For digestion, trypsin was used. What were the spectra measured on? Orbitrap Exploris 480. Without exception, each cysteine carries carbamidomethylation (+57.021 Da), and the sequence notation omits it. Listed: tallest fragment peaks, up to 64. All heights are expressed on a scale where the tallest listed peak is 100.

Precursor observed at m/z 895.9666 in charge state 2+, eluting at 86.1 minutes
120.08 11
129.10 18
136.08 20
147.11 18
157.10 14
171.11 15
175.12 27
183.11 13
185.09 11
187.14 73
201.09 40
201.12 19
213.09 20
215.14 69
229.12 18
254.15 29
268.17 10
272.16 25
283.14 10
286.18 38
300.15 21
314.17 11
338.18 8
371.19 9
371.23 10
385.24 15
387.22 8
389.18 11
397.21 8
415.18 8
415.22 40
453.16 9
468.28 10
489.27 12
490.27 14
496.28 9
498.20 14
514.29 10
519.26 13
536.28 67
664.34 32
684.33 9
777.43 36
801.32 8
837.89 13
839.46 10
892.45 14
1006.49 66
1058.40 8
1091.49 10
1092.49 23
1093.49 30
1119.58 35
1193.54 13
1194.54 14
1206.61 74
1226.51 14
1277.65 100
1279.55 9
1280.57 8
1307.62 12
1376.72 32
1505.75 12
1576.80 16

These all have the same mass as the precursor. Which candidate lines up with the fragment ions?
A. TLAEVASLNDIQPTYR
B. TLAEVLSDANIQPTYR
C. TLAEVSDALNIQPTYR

A fits best. Matching b and y ions: 17 for A, 13 for B and 13 for C.

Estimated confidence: 0.99
Annotation:
y11	1277.65
y10	1206.61
a2	187.14
b2	215.14
y4	536.28
y8	1006.49
b4	415.22
internal-AE	201.09
b3	286.18
y6	777.43
y9	1119.58
y5	664.34
y12	1376.72
internal-ASL-H2O	254.15
y1	175.12
internal-ASL	272.16
internal-AEV	300.15
Y immonium	136.08
internal-SL	201.12
internal-EV	229.12
y14	1576.80
internal-VA	171.11
y7	892.45
y4-NH3	519.26
internal-SL-H2O	183.11
y13	1505.75
internal-LAE	314.17
b3-H2O	268.17
b5	514.29
internal-VASL	371.23
internal-AEVA	371.19
b5-H2O	496.28
b4-H2O	397.21
y2	338.18
a4	387.22